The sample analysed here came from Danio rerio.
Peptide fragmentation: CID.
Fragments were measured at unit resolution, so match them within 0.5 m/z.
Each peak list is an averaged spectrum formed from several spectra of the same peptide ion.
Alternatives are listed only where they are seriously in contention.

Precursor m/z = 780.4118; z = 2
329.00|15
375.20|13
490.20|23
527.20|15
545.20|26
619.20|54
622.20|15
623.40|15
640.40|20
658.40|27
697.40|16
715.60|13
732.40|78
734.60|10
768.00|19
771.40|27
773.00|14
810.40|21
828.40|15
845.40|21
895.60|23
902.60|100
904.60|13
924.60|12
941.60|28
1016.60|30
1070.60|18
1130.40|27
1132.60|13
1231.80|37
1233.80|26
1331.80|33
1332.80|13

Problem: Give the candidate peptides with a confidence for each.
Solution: TQVTDLGLIEDDLK
ID confidence: 0.99
Other contenders: none in contention

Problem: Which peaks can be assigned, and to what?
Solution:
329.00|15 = b3
375.20|13 = y3
490.20|23 = y4
527.20|15 = b5-18
545.20|26 = b5
619.20|54 = y5
622.20|15 = none
623.40|15 = none
640.40|20 = b6-18
658.40|27 = b6
697.40|16 = b7-18
715.60|13 = none
732.40|78 = y6
734.60|10 = none
768.00|19 = none
771.40|27 = precursor-18^2+
773.00|14 = none
810.40|21 = b8-18
828.40|15 = b8
845.40|21 = y7
895.60|23 = none
902.60|100 = y8
904.60|13 = none
924.60|12 = b9-17
941.60|28 = b9
1016.60|30 = none
1070.60|18 = b10
1130.40|27 = y10
1132.60|13 = none
1231.80|37 = y11
1233.80|26 = none
1331.80|33 = none
1332.80|13 = none

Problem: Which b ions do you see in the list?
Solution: b3, b5, b6, b8, b9 and b10.

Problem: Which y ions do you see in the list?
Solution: y3, y4, y5, y6, y7, y8, y10 and y11.

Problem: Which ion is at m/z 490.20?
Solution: m/z 490.20 = y4; the last 4 residues (DDLK), charge 1+.